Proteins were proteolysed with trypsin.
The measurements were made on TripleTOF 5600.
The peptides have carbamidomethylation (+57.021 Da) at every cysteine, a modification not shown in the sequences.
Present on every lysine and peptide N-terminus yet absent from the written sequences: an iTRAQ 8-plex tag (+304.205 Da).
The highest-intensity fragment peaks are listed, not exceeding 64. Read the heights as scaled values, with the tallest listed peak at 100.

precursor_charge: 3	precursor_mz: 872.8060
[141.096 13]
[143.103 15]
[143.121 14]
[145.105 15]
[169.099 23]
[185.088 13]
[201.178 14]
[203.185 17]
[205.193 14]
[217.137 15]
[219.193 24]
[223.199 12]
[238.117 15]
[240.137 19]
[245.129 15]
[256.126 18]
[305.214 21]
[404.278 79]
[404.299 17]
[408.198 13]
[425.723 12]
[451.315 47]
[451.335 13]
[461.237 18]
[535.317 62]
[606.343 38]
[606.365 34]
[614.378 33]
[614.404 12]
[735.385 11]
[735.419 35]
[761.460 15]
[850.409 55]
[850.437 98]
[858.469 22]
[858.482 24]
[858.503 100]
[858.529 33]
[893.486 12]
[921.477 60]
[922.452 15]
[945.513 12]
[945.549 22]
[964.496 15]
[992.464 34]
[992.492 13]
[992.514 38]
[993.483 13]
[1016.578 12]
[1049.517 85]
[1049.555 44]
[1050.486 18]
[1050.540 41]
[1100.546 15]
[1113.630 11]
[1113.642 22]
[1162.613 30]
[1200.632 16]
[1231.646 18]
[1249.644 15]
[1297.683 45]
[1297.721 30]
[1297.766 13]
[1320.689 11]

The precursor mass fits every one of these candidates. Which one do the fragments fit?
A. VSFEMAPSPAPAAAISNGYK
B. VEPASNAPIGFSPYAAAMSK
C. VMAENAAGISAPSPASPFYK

C: VMAENAAGISAPSPASPFYK.

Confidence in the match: 99%
Fragment matches:
  305.214 cleaved tag
  404.278 b1
  451.315 y1
  535.317 b2
  606.365 b3
  614.378 y2
  761.460 y3
  858.503 y4
  945.549 y5
  1016.578 y6
  1113.630 y7
  1231.646 b10-NH3
  1297.721 y9